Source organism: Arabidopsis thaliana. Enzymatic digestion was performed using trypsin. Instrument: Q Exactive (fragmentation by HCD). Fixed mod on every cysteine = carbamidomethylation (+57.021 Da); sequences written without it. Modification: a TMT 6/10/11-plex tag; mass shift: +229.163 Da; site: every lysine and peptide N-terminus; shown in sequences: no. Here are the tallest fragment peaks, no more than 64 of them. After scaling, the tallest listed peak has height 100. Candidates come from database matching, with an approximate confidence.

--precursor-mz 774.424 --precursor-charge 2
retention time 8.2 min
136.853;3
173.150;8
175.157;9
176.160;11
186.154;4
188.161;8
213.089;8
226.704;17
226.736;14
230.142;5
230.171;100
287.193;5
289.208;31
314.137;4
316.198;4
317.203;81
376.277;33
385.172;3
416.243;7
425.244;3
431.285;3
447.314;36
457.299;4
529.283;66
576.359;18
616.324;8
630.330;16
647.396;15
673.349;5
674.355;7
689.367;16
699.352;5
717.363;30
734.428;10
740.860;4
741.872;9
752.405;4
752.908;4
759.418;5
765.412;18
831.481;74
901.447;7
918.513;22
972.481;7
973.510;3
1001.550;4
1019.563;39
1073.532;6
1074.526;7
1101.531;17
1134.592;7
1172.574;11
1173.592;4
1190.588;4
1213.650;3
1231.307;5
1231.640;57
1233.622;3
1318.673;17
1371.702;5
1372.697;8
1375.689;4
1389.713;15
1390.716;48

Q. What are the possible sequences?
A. SPDTSPSAEAK
Posterior probability: 99%

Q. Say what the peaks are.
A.
  213.089 PD internal
  230.171 tag ion
  289.208 a1
  314.137 PDT internal
  317.203 b1
  376.277 y1
  385.172 PSAE internal
  416.243 y6 2+
  447.314 y2
  529.283 b3
  576.359 y3
  616.324 y10 2+
  630.330 b4
  647.396 y4
  689.367 a5
  699.352 b5-H2O
  717.363 b5
  734.428 y5
  765.412 parent-H2O 2+
  831.481 y6
  901.447 b7
  918.513 y7
  972.481 b8
  1001.550 y8-H2O
  1019.563 y8
  1073.532 a9
  1074.526 a9 isotope
  1101.531 b9
  1134.592 y9
  1172.574 b10
  1173.592 b10 isotope
  1231.640 y10

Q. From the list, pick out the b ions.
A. b1, b3, b4, b5, b7, b8, b9 and b10.